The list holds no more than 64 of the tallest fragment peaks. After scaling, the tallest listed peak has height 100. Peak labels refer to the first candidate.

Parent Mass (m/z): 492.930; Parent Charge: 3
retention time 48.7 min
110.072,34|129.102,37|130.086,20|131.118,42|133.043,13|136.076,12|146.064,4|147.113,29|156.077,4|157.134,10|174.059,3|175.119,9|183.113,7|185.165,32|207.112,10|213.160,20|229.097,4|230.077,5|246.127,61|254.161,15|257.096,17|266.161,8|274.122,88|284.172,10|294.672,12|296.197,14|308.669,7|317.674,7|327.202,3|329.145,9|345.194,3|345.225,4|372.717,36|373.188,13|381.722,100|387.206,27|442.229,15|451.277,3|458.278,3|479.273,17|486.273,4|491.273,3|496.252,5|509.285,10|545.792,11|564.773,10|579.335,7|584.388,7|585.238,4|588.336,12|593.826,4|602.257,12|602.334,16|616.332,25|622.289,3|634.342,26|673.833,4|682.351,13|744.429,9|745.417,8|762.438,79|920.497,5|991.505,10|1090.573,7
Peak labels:
147.113  y1
284.172  y2
509.285  y4
762.438  y6
381.722  y6²⁺
991.505  y8
496.252  y8²⁺
1090.573  y9
545.792  y9²⁺
602.334  y10²⁺
682.351  y11²⁺
274.122  b2
387.206  b3
486.273  b4
129.102  y1-H2O
130.086  y1-NH3
266.161  y2-H2O
491.273  y4-H2O
745.417  y6-NH3
593.826  y10-NH3²⁺
673.833  y11-NH3²⁺
246.127  a2
458.278  a4
185.165  int LV-CO
213.160  int LV
230.077  int ND
254.161  int PR
327.202  int LVN
329.145  int VND
373.188  int C[+57.0215]LV
442.229  int LVND
479.273  int PRPQ
616.332  int PRPQH
110.072  imm(H)
133.043  imm(C(cam))
Candidates, best first:
  IC[+57.0215]LVNDPRPQHK (99%)
Modifications: carbamidomethylation on C2; Chemical formula: C63H105N21O18S; Calculated monoisotopic mass: 1475.7667 Da; Backbone bonds with an ion: 8 of 11; Species: Homo sapiens; Residues the ladder does not order: N5-D6, P7-R8, P9-Q10

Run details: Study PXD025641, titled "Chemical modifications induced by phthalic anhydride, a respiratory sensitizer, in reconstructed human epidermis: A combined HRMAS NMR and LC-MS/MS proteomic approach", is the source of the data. The sample was taken from Homo sapiens. The sample: material: reconstructed human epidermis; treatment: phthalic anhydride (13C). Proteolysis: trypsin. Spectra were acquired on Q Exactive HF.